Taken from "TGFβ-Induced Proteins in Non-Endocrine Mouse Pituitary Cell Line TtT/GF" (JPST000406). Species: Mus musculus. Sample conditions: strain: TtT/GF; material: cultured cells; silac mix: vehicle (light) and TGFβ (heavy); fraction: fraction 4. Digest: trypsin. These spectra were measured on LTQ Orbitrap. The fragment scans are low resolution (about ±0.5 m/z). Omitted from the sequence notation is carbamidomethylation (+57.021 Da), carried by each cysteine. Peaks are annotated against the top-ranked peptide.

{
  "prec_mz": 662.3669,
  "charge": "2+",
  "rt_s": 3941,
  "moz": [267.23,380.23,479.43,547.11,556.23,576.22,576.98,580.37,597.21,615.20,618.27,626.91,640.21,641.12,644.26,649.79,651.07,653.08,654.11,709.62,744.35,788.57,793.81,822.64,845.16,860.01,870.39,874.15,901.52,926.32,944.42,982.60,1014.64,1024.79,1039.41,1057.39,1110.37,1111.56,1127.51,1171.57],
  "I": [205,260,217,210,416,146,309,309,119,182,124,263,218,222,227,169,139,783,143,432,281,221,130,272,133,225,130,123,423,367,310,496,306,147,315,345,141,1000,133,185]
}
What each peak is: y2 (267.23); y3 (380.23); y4 (479.43); y5 (580.37); y6 (709.62); y7 (822.64); y8 (982.60); y9 (1111.56); y9^2 (556.23); b5 (615.20); b6 (744.35); b7 (845.16); b8 (944.42); b9 (1057.39); b10 (1171.57); b5-H2O (597.21); precursor-H2O^2 (653.08)
Possible identities:
  LVECLETVLNK(+6.02) [99%]
Modified residues: a heavy SILAC label on K11 | Precursor error: -1.4 ppm | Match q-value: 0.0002 | From protein: AP-2 complex subunit alpha-1 (Ap2a1, P17426) | Protein's organism: Mus musculus